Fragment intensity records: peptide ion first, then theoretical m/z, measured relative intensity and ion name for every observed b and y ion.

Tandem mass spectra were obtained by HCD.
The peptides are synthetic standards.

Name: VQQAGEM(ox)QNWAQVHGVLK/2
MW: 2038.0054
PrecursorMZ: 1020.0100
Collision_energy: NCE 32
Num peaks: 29
147.113 15 y1
228.134 100 b2
260.197 30 y2
356.193 58 b3
359.265 10 y3
416.287 66 y4
427.230 20 b4
553.346 95 y5
613.294 8 b6
652.414 36 y6
713.867 4 y12^2
760.329 5 b7
778.388 6 y13^2
780.473 29 y7
806.899 5 y14^2
842.417 7 y15^2
851.510 49 y8
888.388 3 b8
906.446 8 y16^2
1002.431 5 b9
1037.589 31 y9
1151.632 33 y10
1188.510 3 b10
1279.691 16 y11
1387.606 4 b12
1426.726 13 y12
1555.769 5 y13
1612.790 19 y14
1683.827 11 y15

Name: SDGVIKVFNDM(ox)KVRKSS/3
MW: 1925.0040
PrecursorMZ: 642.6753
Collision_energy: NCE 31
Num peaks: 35
106.050 7 y1
193.082 5 y2
203.066 49 b2
260.088 100 b3
321.177 7 y3
352.724 6 y6^2
359.156 72 b4
426.242 63 y7^2
472.240 14 b5
477.278 17 y4
483.755 8 y8^2
538.275 7 b10^2
540.777 9 y9^2
576.346 38 y5
600.335 4 b6
614.311 45 y10^2
663.845 47 y11^2
699.404 13 b7
704.441 16 y6
725.374 2 b13^2
727.893 73 y12^2
784.435 82 y13^2
833.969 5 y14^2
846.472 4 b8
851.477 6 y7
862.480 27 y15^2
867.472 2 b15^2
910.988 2 b16^2
919.993 6 y16^2
960.515 2 b9
966.504 3 y8
1075.542 14 b10
1080.547 3 y9
1227.615 6 y10
1326.683 3 y11

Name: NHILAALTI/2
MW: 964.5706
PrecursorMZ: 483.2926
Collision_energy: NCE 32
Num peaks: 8
132.102 47 y1
233.150 73 y2
252.109 45 b2
365.193 43 b3
478.277 22 b4
549.314 32 b5
620.352 100 b6
733.436 29 b7

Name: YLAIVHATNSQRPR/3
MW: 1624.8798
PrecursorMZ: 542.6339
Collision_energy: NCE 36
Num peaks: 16
175.119 3 y1
272.172 9 y2
277.155 30 b2
348.192 17 b3
429.731 4 y7^2
465.249 20 y8^2
533.779 55 y9^2
583.313 52 y10^2
639.855 31 y11^2
643.363 2 y5
675.373 100 y12^2
731.916 18 y13^2
757.406 2 y6
858.454 5 y7
929.491 7 y8
1066.550 2 y9

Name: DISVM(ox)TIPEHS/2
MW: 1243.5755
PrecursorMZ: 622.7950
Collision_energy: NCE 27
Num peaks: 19
106.050 2 y1
229.118 20 b2
243.109 12 y2
316.150 14 b3
372.151 2 y3
415.219 4 b4
415.689 17 y7^2
465.223 9 y8^2
469.204 100 y4
508.740 10 y9^2
562.254 3 b5
570.274 2 b10^2
582.288 10 y5
663.302 5 b6
683.336 17 y6
776.386 2 b7
830.371 35 y7
929.440 7 y8
1016.472 19 y9

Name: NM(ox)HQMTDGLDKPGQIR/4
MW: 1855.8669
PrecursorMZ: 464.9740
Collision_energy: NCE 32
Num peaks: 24
175.119 9 y1
262.086 2 b2
264.105 6 b4^2
285.672 12 y5^2
288.203 2 y2
349.719 9 y6^2
380.149 2 b6^2
399.145 5 b3
407.233 13 y7^2
416.262 1 y3
463.775 5 y8^2
473.283 10 y4
492.285 33 y9^2
527.203 14 b4
532.603 1 y14^3
549.799 31 y10^2
570.336 100 y5
600.323 15 y11^2
658.244 3 b5
665.843 2 y12^2
698.431 12 y6
729.872 1 y13^2
813.458 11 y7
983.563 1 y9